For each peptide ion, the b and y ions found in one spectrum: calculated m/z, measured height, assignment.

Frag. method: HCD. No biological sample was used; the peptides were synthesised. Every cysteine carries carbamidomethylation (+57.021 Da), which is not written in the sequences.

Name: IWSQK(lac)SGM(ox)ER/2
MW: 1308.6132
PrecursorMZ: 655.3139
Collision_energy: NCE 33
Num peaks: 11
175.1190 12 y1
300.1707 34 b2
387.2027 6 b3
462.2162 3 y7(2+)
508.2184 16 y4
595.2504 45 y5
795.3665 26 y6
859.4308 9 b7
923.4251 16 y7
1010.4572 100 y8
1196.5365 6 y9

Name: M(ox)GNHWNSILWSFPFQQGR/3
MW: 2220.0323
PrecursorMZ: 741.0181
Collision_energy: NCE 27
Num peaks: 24
175.1190 2 y1
232.1404 2 y2
360.1990 3 y3
366.6930 28 y6(2+)
422.1638 2 b7(2+)
440.2272 8 y7(2+)
478.7058 3 b8(2+)
488.2576 4 y4
535.2478 5 b9(2+)
576.7829 3 y9(2+)
628.2875 6 b10(2+)
633.3250 2 y10(2+)
635.3260 5 y5
671.8035 6 b11(2+)
732.3787 100 y6
733.3830 33 y12(2+)
843.3203 2 b7
879.4471 16 y7
966.4792 21 y8
1069.4884 12 b9
1152.5585 6 y9
1255.5677 3 b10
1265.6426 2 y10
1342.5997 2 b11

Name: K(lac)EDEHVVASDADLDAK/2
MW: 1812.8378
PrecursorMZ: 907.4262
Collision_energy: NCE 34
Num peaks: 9
147.1128 78 y1
218.1499 31 y2
330.1660 29 b2
632.3250 97 y6
747.3519 27 y7
834.3734 100 b15(2+)
834.3840 100 y8
909.4312 94 b7
1103.5579 66 y11

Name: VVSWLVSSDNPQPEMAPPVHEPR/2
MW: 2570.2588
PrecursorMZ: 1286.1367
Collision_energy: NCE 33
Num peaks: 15
175.1190 10 y1
199.1441 12 b2
272.1717 46 y2
286.1761 12 b3
472.2554 8 b4
538.2732 16 y4
585.3395 25 b5
734.3944 15 y6
831.4471 100 y7
902.4843 15 y8
1033.5248 10 y9
1259.6201 71 y11
1484.7314 32 y13
1598.7744 22 y14
1887.8654 17 y17

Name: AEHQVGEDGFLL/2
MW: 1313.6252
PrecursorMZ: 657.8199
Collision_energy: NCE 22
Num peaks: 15
132.1019 7 y1
245.1860 46 y2
392.2544 1 y3
462.1963 5 b9(2+)
466.2045 3 b4
535.7305 47 b10(2+)
565.2729 9 b5
592.2725 53 b11(2+)
622.2944 2 b6
750.3668 3 y7
751.3369 7 b7
866.3639 6 b8
923.3854 14 b9
1070.4537 100 b10
1183.5378 12 b11

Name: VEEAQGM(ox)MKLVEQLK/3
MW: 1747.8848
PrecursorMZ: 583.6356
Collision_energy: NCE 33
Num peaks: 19
147.1128 30 y1
229.1183 100 b2
260.1969 28 y2
358.1609 12 b3
388.2554 15 y3
494.7966 1 y8(2+)
517.2980 27 y4
567.2701 1 b10(2+)
568.3143 4 y9(2+)
596.8251 34 y10(2+)
616.3665 21 y5
660.8544 16 y11(2+)
696.3729 43 y12(2+)
760.8942 51 y13(2+)
825.4155 31 y14(2+)
857.5455 16 y7
988.5859 15 y8
1133.5330 6 b10
1192.6428 12 y10

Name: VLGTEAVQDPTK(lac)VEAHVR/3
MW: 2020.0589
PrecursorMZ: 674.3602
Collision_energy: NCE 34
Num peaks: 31
175.1190 26 y1
213.1598 27 b2
241.6453 1 y4(2+)
270.1812 8 b3
274.1874 6 y2
355.7008 2 y6(2+)
371.2289 3 b4
411.2463 10 y3
455.7589 3 y7(2+)
482.2834 19 y4
500.2715 2 b5
506.2827 3 y8(2+)
554.8091 32 y9(2+)
571.3086 3 b6
611.3260 34 y5
612.3226 17 y10(2+)
670.3770 1 b7
676.3519 8 y11(2+)
710.3944 37 y6
725.8860 5 y12(2+)
761.4046 5 y13(2+)
825.9259 3 y14(2+)
904.9605 4 y16(2+)
910.5105 17 y7
913.4625 3 b9
1011.5582 11 y8
1108.6110 100 y9
1223.6378 40 y10
1351.6964 28 y11
1450.7649 8 y12
1521.8020 1 y13

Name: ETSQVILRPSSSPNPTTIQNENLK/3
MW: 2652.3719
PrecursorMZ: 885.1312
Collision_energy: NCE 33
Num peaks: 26
147.1128 43 y1
231.0975 17 b2
260.1969 14 y2
374.2398 17 y3
446.1881 19 b4
503.2824 11 y4
545.2566 16 b5
579.3117 29 y10(2+)
617.3253 37 y5
658.3406 8 b6
684.8595 10 y12(2+)
745.3839 44 y6
858.4680 37 y7
863.9340 11 y16(2+)
927.5258 36 b8
941.9845 28 y17(2+)
959.5156 59 y8
998.5266 39 y18(2+)
1055.0686 51 y19(2+)
1060.5634 29 y9
1104.6028 22 y20(2+)
1157.6161 100 y10
1212.1481 17 y22(2+)
1285.6747 54 b12
1368.7118 12 y12
1496.7704 49 b14

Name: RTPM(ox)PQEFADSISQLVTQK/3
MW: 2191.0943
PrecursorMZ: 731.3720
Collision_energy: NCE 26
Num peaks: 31
147.1128 9 y1
258.1561 7 b2
275.1714 7 y2
364.1814 7 b6(2+)
376.2191 75 y3
402.2347 4 y7(2+)
428.7027 21 b7(2+)
475.2875 34 y4
502.2442 71 b4
537.7555 38 b9(2+)
588.3715 16 y5
595.2690 7 b10(2+)
638.7850 30 b11(2+)
695.3270 9 b12(2+)
716.4301 21 y6
727.3556 9 b6
738.8430 12 b13(2+)
803.4622 100 y7
845.9360 11 y15(2+)
856.3982 25 b7
859.4143 25 b15(2+)
908.9485 16 b16(2+)
916.5462 18 y8
959.4724 11 b17(2+)
1003.5782 14 y9
1074.5037 11 b9
1118.6052 32 y10
1189.6423 12 y11
1276.5626 9 b11
1336.7107 7 y12
1389.6467 2 b12

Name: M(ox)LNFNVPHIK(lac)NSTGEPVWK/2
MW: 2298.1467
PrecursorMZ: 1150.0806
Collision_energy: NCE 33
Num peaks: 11
147.1128 25 y1
261.1267 36 b2
333.1921 100 y2
375.1697 40 b3
522.2381 22 b4
529.3133 79 y4
735.3494 24 b6
782.9095 19 y13(2+)
1017.5000 16 y9
1217.6161 23 y10
1564.8118 78 y13